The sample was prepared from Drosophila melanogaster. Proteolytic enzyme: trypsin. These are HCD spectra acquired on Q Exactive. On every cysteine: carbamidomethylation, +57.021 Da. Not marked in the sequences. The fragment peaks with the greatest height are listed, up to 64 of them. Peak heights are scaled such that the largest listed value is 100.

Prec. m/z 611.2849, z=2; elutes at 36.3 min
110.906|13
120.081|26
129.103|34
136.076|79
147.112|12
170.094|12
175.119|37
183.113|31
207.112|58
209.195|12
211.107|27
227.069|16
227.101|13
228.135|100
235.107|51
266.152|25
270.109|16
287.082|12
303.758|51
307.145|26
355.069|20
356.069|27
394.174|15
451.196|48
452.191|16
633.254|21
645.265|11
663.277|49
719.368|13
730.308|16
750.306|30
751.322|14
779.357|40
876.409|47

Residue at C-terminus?
Lysine [K].

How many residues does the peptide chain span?
Peptide length = 11 residues.

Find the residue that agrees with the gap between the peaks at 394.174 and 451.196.
The separation is 57.022, consistent with glycine (G) at residue mass 57.021.

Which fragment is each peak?
147.112 = y1; 307.145 = y2; 394.174 = y3; 451.196 = y4; 663.277 = y6; 750.306 = y7; 228.135 = b2; 129.103 = y1-H2O; 645.265 = y6-H2O; 211.107 = b2-NH3; 270.109 = int(PDG)

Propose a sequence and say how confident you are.
LNMLSPDGSCK (confidence 99%)

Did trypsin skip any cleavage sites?
None present.

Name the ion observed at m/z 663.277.
mz=663.277; ion=y6; description=the last 6 residues (PDGSCK), charge 1+

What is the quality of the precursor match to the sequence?
The deviation from the calculated m/z of 611.2837 is +1.9 ppm.

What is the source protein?
Fatty acid synthase (FASN1, B7Z001), residues 343 to 353 (not unique: other genes encoding it, 1).